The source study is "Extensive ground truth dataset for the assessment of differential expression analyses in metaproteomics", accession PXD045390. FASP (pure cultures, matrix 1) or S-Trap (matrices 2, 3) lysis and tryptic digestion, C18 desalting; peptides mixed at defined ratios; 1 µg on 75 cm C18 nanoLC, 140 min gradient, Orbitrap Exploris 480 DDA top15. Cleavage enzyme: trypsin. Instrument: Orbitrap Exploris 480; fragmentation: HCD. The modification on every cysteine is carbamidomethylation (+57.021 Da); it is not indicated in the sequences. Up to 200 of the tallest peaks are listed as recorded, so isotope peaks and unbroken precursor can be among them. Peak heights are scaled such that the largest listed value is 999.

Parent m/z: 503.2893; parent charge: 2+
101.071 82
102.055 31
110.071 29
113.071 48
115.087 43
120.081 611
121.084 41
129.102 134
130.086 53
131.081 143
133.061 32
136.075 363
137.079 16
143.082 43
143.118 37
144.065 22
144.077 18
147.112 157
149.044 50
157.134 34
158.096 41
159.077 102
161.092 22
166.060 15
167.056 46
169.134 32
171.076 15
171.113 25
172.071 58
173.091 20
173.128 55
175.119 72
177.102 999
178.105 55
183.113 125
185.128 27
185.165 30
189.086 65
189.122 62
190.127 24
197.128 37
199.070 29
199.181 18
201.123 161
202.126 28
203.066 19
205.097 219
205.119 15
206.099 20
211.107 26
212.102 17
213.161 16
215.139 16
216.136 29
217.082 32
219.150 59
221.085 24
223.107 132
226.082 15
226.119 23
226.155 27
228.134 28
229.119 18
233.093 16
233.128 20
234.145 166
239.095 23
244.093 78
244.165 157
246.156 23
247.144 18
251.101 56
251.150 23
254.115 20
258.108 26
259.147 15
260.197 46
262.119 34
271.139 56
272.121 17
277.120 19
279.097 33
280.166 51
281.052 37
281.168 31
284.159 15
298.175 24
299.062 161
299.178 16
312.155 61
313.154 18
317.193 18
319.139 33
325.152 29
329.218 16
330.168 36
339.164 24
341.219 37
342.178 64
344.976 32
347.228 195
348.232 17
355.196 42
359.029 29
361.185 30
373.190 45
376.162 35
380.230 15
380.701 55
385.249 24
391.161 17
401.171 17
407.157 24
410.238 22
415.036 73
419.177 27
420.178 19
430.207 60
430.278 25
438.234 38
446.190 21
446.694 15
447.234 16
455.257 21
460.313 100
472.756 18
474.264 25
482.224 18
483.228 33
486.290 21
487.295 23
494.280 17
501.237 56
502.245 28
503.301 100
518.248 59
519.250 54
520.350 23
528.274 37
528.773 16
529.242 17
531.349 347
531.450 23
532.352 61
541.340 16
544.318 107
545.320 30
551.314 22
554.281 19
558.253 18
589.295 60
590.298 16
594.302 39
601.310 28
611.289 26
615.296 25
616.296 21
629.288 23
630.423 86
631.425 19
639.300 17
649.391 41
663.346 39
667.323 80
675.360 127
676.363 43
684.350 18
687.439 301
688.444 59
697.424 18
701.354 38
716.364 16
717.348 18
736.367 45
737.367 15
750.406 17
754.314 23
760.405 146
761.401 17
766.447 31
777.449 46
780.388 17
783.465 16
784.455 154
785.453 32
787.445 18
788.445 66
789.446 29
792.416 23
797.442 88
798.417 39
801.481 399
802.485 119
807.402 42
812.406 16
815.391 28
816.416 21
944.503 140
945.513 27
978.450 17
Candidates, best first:
1) GFNGVAILSK	0.99
PTMs: none
Molecular formula: C46H76N12O13
Monoisotopic mass: 1004.5655 Da
Share of listed intensity explained: 46%
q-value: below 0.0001
Residues whose order the peaks leave open: G1-F2
Peak annotations:
147.11: y1
234.15: y2
347.23: y3
460.31: y4
531.35: y5
630.42: y6
687.44: y7
801.48: y8
205.10: b2
319.14: b3
376.16: b4
129.10: y1-H2O
130.09: y1-NH3
216.14: y2-H2O
329.22: y3-H2O
783.47: y8-H2O
784.46: y8-NH3
529.24: b6-NH3
177.10: a2
494.28: precursor-H2O++
143.12: int VA-CO
144.08: int NG-CO
157.13: int AI-CO
171.11: int VA
172.07: int NG
173.13: int LS-CO
183.11: int LS-H2O
185.13: int AI
201.12: int LS
228.13: int GVA
262.12: int FN
271.14: int NGV
341.22: int GVAI
342.18: int NGVA
120.08: imm. F
121.08: imm. F iso1
178.11: a2 iso1
202.13: int LS iso1
206.10: b2 iso1
348.23: y3 iso1
532.35: y5 iso1
631.43: y6 iso1
688.44: y7 iso1
785.45: y8-NH3 iso1
802.49: y8 iso1
Probably co-isolated: TSTEVPVTVA [z=2] - b2 189.09, y2 189.12, b4 419.18, y5 486.29, b5 518.25, b6 615.30